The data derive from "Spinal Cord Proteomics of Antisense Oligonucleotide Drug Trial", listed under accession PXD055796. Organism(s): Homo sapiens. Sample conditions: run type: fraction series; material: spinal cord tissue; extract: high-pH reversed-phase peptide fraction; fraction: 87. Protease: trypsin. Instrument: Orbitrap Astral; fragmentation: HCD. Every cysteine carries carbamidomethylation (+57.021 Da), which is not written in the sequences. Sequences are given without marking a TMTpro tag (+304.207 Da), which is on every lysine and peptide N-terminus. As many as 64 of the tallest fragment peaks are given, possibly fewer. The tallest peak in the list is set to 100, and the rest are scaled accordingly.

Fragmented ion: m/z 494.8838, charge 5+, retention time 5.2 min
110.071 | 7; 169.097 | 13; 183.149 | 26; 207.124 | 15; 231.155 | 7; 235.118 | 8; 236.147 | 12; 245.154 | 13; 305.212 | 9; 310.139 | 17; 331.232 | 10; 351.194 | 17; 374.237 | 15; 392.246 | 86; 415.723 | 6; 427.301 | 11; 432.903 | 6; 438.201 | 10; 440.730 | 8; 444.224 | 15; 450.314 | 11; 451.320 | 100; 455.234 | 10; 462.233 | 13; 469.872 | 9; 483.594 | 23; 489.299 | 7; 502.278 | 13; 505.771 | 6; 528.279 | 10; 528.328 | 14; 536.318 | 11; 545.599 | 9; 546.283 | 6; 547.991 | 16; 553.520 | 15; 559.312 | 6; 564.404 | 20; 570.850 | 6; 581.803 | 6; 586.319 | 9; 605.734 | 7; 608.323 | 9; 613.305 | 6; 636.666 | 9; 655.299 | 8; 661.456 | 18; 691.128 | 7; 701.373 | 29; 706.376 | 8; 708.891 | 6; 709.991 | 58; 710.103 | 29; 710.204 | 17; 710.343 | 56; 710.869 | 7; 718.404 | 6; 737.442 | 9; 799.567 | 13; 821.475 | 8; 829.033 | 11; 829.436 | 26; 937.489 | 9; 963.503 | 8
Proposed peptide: SPPDQPAVPHPPPSTPIK - confident
Elemental formula: C101[13C]14H182N24[15N]4O31
Theoretical neutral mass: 2469.3877 Da
Error: -2.0 ppm
Intensity explained: 40%
Bonds covered: 9 of 17
Protein: Alpha-adducin (ADD1, P35611)
Residues: 600-617
Taxon: Homo sapiens
Observed mass: 2469.383 Da
Identified fragments: 451.320 is y1 | 564.404 is y2 | 661.456 is y3 | 331.232 is y3 2+ | 570.850 is y8 2+ | 737.442 is y11 2+ | 821.475 is y13 2+ | 547.991 is y13 3+ | 392.246 is b1 | 489.299 is b2 | 701.373 is b4 | 829.436 is b5 | 310.139 is internal-PPD | 438.201 is internal-PPDQ | 502.278 is internal-PAVPH | 613.305 is internal-PHPPPS | 110.071 is Imm-H | 305.212 is tag ion